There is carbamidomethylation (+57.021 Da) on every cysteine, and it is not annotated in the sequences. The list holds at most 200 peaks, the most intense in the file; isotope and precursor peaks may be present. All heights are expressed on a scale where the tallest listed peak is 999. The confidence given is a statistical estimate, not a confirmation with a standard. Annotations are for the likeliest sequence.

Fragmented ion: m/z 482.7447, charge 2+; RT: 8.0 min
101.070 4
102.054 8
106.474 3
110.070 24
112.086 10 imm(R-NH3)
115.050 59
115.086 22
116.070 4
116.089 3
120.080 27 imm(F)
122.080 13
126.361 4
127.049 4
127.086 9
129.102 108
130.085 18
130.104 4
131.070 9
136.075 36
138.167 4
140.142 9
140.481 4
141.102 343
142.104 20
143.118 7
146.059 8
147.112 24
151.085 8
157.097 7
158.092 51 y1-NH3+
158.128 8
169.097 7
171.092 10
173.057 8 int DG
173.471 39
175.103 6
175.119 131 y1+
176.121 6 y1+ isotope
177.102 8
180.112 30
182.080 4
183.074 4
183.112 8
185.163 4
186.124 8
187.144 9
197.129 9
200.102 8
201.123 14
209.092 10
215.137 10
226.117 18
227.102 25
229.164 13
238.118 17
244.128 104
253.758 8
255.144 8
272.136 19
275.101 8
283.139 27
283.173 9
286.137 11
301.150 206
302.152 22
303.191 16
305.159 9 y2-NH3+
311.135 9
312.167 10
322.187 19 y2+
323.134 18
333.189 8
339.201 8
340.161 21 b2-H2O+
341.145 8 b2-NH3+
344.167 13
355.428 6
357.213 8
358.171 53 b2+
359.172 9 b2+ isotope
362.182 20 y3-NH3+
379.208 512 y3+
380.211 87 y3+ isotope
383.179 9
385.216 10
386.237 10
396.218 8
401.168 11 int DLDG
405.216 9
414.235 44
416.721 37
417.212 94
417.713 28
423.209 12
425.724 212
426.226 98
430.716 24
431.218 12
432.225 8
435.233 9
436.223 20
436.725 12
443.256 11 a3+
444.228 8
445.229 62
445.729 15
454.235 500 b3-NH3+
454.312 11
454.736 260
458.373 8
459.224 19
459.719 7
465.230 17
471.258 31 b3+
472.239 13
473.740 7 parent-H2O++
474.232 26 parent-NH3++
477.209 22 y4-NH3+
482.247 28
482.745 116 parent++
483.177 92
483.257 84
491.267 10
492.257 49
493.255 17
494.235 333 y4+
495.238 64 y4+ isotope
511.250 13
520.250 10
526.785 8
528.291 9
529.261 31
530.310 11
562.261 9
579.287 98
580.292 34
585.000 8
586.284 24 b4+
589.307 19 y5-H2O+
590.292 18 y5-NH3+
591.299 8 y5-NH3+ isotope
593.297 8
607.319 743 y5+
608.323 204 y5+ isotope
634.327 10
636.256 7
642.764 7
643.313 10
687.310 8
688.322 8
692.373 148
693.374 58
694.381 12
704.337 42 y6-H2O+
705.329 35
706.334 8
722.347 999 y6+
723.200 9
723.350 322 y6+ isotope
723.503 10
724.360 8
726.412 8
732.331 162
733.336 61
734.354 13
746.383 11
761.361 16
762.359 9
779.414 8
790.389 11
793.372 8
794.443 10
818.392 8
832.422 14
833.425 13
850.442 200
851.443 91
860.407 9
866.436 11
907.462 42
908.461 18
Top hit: K[+114.0429]DLDGFR
ID confidence: 0.99
PTMs: a diglycine remnant of ubiquitin on K1
Precursor mass error: -2.6 ppm
Backbone bonds with an ion: 6 of 6
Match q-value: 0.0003
From protein: UTP--glucose-1-phosphate uridylyltransferase (Ugp2, Q91ZJ5)
Order not shown by the fragments: none

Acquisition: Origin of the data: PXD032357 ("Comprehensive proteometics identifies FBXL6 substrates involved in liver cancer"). The sample was sourced from Mus musculus. Recorded for this sample: material: liver tissue; health: tumour-adjacent tissue. Proteins were cut into peptides with trypsin. The instrument was Orbitrap Fusion, and the fragmentation method was HCD.